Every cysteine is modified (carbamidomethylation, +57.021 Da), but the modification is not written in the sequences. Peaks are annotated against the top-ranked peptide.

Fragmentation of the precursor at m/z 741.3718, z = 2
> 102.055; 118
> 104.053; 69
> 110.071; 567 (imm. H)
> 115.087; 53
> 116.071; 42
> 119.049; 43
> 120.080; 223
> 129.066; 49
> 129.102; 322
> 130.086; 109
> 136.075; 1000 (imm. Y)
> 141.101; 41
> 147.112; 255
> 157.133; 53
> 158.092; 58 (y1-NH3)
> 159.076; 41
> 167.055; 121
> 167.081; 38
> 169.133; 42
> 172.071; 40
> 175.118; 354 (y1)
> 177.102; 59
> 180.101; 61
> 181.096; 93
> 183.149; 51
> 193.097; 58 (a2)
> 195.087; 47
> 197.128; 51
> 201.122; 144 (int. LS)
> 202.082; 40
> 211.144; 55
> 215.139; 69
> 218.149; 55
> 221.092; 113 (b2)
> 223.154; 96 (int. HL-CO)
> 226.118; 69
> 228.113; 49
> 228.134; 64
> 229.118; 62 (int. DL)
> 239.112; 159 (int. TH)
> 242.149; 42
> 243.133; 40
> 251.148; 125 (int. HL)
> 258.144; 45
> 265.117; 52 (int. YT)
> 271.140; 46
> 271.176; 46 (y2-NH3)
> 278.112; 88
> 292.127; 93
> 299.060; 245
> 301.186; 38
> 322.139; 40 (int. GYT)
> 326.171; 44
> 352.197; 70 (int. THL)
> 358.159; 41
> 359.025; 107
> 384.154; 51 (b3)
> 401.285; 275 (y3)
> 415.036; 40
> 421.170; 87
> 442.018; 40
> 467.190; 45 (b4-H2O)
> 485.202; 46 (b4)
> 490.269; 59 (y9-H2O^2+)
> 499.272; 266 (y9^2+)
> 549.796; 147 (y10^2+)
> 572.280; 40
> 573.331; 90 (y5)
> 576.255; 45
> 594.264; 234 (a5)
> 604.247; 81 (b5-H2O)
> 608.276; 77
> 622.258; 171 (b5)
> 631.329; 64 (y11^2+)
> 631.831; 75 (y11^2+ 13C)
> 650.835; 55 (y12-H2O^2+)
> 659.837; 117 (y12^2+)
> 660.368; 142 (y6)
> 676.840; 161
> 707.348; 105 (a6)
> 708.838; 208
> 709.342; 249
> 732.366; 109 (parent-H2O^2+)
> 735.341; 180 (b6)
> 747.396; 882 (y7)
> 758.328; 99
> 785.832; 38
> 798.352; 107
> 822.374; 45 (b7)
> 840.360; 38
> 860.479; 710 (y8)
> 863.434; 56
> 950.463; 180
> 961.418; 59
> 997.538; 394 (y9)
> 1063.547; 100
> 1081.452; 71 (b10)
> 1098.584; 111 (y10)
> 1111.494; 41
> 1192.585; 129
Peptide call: YGYTHLSSGDLLR
Estimated probability: 99%
Other possibilities: none in contention
Precursor error: -1.3 ppm | Bonds covered: 10 of 12 | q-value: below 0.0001 | Species: Sparus aurata | Order not fixed by the main ion series: G9-D10

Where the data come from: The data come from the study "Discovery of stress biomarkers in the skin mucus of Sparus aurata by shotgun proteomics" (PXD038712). Species of origin: Sparus aurata. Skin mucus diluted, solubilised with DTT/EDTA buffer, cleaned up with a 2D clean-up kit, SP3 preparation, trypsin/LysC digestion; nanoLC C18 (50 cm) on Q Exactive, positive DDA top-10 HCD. Experimental condition: material: skin mucus; treatment: hypoxia. Protein cleavage by trypsin. Data acquired on Q Exactive.